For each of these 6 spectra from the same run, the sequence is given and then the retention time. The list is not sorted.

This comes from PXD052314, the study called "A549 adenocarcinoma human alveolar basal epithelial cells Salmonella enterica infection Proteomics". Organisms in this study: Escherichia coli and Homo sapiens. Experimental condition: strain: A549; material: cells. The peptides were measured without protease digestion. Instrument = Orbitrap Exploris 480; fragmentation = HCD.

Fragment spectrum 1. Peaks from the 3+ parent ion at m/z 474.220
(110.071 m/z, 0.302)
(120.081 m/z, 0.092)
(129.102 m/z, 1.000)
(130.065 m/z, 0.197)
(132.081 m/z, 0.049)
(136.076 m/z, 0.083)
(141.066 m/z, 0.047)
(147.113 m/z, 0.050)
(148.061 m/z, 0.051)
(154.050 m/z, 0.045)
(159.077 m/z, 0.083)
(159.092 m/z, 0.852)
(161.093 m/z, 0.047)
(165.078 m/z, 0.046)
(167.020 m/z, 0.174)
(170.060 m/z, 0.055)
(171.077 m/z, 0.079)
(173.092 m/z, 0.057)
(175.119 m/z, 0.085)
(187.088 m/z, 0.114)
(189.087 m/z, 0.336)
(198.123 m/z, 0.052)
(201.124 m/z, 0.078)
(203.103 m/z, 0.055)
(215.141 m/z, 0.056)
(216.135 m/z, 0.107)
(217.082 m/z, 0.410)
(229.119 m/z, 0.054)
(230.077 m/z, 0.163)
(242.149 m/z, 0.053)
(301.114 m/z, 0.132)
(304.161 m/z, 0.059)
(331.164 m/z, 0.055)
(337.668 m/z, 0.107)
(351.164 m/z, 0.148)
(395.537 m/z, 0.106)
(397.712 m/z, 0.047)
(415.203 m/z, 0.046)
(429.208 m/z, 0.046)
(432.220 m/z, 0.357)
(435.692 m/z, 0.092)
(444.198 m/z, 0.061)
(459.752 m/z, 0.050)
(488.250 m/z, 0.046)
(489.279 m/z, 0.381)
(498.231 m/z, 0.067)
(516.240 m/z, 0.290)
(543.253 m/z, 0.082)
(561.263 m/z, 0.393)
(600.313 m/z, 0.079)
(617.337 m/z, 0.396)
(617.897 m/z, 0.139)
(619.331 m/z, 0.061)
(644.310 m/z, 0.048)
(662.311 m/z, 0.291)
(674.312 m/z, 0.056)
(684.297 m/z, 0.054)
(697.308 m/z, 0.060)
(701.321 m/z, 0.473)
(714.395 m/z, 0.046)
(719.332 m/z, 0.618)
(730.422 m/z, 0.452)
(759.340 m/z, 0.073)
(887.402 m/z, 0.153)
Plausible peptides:
1. SKDGGAWGTEQRE - near certain
Fragment matches: {"y1": 148.061, "y2": 304.161, "y3": 432.220, "y4": 561.263, "y5": 662.311, "y6": 719.332, "b2": 216.135, "b3": 331.164, "b6": 516.240, "b8": 759.340, "y4-H2O": 543.253, "y6-H2O": 701.321, "y6-H2O^2": 351.164, "y7-H2O": 887.402, "b2-H2O": 198.123, "b6-H2O": 498.231, "a6": 488.250, "internal-GT-H2O": 141.066, "internal-GT": 159.077, "internal-DGG": 230.077, "internal-DGGA": 301.114, "W immonium": 159.092}
Elution time: 19.3 minutes

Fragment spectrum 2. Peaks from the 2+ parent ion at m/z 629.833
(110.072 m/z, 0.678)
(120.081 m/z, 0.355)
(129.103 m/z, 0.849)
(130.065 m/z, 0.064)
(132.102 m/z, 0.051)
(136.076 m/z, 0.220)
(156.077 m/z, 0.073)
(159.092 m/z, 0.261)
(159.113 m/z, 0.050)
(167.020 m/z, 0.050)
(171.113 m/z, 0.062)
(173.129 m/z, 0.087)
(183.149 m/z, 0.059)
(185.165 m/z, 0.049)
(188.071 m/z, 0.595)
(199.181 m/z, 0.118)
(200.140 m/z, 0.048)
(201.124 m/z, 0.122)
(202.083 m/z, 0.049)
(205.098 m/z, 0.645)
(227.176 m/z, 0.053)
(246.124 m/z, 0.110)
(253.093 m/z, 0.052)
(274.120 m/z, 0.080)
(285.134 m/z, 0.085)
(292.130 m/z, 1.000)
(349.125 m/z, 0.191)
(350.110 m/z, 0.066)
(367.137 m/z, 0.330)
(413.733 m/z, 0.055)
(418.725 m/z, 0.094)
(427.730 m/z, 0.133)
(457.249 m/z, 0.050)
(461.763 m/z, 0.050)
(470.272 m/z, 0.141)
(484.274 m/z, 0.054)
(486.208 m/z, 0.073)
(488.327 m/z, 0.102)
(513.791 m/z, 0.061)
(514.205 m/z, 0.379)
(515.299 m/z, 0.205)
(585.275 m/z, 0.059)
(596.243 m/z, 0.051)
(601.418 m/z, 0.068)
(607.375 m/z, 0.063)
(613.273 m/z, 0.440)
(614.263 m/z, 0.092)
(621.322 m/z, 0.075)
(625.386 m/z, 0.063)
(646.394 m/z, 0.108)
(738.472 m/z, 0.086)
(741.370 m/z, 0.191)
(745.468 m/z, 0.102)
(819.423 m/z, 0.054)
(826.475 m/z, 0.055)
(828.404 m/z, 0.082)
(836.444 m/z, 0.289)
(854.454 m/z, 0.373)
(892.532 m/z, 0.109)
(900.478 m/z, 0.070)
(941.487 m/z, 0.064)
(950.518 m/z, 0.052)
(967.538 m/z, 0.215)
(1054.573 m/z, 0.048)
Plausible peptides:
1. NDHFVKLISW - near certain
Fragment matches: {"y1": 205.098, "y2": 292.130, "y5": 646.394, "y6": 745.468, "y7": 892.532, "y8^2": 515.299, "b3": 367.137, "b4": 514.205, "b5": 613.273, "b6": 741.370, "b7": 854.454, "b7^2": 427.730, "b8": 967.538, "b8^2": 484.274, "b9": 1054.573, "y2-H2O": 274.120, "b3-H2O": 349.125, "b3-NH3": 350.110, "b5-NH3": 596.243, "b7-H2O": 836.444, "b7-H2O^2": 418.725, "b8-NH3": 950.518, "a2": 202.083, "a4": 486.208, "a5": 585.275, "precursor-NH3^2": 621.322, "internal-IS-CO": 173.129, "internal-LI-CO": 199.181, "internal-IS": 201.124, "internal-LI": 227.176, "internal-DH": 253.093, "internal-HF": 285.134, "internal-FVKL": 488.327, "H immonium": 110.072, "F immonium": 120.081, "W immonium": 159.092}
Elution time: 63.5 minutes

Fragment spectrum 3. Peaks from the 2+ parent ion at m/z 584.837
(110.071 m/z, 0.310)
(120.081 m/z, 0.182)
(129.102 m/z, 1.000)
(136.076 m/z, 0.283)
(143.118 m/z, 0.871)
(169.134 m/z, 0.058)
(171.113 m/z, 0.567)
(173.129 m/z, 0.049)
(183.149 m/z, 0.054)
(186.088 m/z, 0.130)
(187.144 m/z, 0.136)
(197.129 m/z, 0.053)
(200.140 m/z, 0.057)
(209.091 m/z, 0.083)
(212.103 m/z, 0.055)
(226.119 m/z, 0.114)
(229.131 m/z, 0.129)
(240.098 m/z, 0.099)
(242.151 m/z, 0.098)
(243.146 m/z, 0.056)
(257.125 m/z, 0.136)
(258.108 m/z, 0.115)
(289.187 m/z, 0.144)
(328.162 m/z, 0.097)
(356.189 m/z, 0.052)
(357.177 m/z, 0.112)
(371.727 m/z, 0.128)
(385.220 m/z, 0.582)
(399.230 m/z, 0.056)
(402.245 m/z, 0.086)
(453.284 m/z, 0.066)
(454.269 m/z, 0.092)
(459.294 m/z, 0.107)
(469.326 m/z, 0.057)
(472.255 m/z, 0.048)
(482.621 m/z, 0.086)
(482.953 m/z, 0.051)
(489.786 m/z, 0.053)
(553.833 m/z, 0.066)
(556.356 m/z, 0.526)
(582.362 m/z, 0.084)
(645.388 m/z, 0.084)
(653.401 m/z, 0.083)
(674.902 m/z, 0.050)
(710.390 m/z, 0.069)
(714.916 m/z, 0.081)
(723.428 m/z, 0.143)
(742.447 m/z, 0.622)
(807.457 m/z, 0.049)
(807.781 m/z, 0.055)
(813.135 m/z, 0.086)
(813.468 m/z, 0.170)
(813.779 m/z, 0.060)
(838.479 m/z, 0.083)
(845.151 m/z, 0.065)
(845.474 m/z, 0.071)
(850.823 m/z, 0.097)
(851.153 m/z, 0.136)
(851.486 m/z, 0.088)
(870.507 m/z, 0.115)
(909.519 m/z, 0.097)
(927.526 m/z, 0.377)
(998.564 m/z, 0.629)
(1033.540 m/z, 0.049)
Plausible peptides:
1. AVAGGAPSVGIKAA - near certain
Fragment matches: {"y3": 289.187, "y5": 459.294, "y7": 645.388, "y8": 742.447, "y8^2": 371.727, "y10": 870.507, "y11": 927.526, "y12": 998.564, "b2": 171.113, "b3": 242.151, "b9": 710.390, "y11-H2O": 909.519, "a2": 143.118, "internal-AGG": 186.088, "internal-GAP": 226.119, "internal-AGGA": 257.125, "internal-PSVGI": 454.269, "internal-PSVGIK": 582.362}
Elution time: 37.2 minutes

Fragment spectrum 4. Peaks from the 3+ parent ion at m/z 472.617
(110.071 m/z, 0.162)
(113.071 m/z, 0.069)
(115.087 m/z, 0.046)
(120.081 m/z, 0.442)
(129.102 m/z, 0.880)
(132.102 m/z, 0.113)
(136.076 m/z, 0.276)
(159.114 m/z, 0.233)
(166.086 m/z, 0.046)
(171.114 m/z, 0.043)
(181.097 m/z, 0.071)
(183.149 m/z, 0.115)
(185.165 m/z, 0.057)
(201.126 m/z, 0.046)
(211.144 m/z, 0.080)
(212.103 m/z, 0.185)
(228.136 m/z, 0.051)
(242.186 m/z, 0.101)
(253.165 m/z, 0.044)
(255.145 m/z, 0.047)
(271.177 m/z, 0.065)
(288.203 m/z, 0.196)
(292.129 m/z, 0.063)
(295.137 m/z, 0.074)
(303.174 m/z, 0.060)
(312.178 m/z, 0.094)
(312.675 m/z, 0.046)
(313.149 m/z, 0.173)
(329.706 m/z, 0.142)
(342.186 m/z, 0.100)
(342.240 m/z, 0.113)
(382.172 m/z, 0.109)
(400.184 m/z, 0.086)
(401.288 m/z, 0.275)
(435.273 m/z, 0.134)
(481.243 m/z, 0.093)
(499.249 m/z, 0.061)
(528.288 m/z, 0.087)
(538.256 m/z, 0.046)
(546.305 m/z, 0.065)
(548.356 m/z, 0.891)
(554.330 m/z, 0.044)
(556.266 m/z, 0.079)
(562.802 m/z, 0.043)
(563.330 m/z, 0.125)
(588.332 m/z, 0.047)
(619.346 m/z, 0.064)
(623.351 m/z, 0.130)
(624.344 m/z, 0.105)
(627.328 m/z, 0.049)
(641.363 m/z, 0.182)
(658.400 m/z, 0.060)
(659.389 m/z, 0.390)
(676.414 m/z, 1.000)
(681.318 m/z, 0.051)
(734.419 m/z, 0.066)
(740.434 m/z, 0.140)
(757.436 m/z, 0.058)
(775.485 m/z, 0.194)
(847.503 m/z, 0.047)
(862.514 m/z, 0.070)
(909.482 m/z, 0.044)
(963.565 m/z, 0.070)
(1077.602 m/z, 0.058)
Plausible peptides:
1. LKPNTSVQFLRL - near certain
Fragment matches: {"y1": 132.102, "y2": 288.203, "y3": 401.288, "y4": 548.356, "y5": 676.414, "y6": 775.485, "y7": 862.514, "y8": 963.565, "y9": 1077.602, "b2": 242.186, "b5": 554.330, "b6": 641.363, "b7": 740.434, "y2-NH3": 271.177, "y5-NH3": 659.389, "b4-H2O": 435.273, "b6-H2O": 623.351, "b6-H2O^2": 312.178, "b6-NH3^2": 312.675, "internal-PN": 212.103, "internal-VQ": 228.136, "internal-PNT": 313.149, "internal-PNTS": 400.184, "internal-PNTSV": 499.249, "F immonium": 120.081}
Elution time: 59.7 minutes

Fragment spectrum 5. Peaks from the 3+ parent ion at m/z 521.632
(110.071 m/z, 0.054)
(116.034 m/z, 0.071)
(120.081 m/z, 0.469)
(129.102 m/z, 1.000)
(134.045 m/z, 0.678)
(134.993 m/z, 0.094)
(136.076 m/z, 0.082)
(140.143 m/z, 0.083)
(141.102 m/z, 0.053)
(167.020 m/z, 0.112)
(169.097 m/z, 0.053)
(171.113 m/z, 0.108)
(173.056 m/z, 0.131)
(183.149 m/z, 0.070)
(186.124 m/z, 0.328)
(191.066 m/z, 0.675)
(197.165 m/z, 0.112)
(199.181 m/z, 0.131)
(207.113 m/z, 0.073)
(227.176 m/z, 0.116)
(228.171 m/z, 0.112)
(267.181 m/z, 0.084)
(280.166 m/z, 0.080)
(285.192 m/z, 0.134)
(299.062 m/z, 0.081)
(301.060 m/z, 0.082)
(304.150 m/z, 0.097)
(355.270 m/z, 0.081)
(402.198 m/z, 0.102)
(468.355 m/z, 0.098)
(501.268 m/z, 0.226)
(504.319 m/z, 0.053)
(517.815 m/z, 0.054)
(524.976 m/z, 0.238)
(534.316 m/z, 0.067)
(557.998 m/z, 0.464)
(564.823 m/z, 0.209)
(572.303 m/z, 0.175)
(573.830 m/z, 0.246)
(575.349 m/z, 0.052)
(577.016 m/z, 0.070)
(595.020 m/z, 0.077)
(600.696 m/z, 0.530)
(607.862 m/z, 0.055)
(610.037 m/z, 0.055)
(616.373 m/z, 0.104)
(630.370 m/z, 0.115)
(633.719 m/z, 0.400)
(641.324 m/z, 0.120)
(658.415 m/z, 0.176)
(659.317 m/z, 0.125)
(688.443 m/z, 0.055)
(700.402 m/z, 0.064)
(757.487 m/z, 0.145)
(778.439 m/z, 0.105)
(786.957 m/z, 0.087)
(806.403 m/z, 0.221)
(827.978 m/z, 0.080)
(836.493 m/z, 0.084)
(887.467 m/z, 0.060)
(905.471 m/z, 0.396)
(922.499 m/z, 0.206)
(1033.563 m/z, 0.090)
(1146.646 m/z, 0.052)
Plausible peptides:
1. KGTDVASFVKLILGD - near certain
Fragment matches: {"y1": 134.045, "y2": 191.066, "y3": 304.150, "y6": 658.415, "y7": 757.487, "b2": 186.124, "b4": 402.198, "b5": 501.268, "b6": 572.303, "b8": 806.403, "b9": 905.471, "b10": 1033.563, "b11": 1146.646, "b11^2": 573.830, "b12^2": 630.370, "y1-H2O": 116.034, "y2-H2O": 173.056, "b2-NH3": 169.097, "b7-H2O": 641.324, "b9-H2O": 887.467, "b11-H2O^2": 564.823, "internal-VA": 171.113, "internal-LI-CO": 199.181, "internal-LI": 227.176, "internal-VK": 228.171, "internal-KLI": 355.270, "internal-KLIL": 468.355, "F immonium": 120.081}
Elution time: 95.6 minutes

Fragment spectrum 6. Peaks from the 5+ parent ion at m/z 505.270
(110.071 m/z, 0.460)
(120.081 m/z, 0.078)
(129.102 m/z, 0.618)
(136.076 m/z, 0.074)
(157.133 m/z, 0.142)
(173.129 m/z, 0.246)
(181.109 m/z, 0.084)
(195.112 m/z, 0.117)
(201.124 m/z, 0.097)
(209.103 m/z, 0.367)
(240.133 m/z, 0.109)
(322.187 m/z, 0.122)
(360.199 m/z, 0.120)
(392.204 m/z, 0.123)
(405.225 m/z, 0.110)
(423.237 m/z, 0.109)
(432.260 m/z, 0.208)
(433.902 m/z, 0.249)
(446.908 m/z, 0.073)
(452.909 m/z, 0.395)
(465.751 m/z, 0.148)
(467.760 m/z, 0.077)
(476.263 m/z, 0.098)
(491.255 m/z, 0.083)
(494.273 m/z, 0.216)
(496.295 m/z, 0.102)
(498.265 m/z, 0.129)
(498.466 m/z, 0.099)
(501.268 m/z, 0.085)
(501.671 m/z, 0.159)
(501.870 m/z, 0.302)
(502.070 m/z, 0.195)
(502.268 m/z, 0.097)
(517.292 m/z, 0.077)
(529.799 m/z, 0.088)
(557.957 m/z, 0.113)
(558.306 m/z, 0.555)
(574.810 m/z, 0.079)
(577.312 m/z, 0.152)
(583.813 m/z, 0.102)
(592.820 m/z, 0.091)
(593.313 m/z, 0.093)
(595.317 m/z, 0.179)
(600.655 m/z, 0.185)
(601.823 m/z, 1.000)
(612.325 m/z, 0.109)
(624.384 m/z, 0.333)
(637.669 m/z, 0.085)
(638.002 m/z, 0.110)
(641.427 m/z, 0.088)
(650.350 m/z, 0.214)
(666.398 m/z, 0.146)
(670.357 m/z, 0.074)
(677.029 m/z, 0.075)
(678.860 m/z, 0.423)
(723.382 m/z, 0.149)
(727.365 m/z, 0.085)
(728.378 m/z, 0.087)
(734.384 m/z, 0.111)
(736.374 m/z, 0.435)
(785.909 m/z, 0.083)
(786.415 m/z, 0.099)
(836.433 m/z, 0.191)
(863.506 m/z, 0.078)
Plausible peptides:
1. HAITATQKTVDGPSGKLWRDGRGA - near certain
Fragment matches: {"y4": 360.199, "y8^2": 465.751, "y9^2": 529.799, "y10^2": 558.306, "y11^2": 601.823, "y12^2": 650.350, "y12^3": 433.902, "y13^2": 678.860, "y13^3": 452.909, "y14^2": 736.374, "y14^3": 491.255, "y15^2": 785.909, "y16^2": 836.433, "y16^3": 557.957, "y17^3": 600.655, "y19^3": 677.029, "y21^3": 734.384, "b2": 209.103, "b3": 322.187, "b4": 423.237, "b5": 494.273, "b6": 595.317, "b7": 723.382, "b11^2": 583.813, "b12^2": 612.325, "y11-H2O^2": 592.820, "y11-NH3^2": 593.313, "y14-H2O^2": 727.365, "b4-H2O": 405.225, "b5-H2O": 476.263, "b6-H2O": 577.312, "b9-H2O^2": 467.760, "b10-H2O^2": 517.292, "b11-H2O^2": 574.810, "a2": 181.109, "precursor-H2O^5": 501.671, "precursor-NH3^5": 501.870, "internal-TV-CO": 173.129, "internal-TV": 201.124, "H immonium": 110.071, "precursor-NH3^5 13C": 502.070, "precursor-NH3^5 13C2": 502.268, "y15^2 13C": 786.415}
Elution time: 31.4 minutes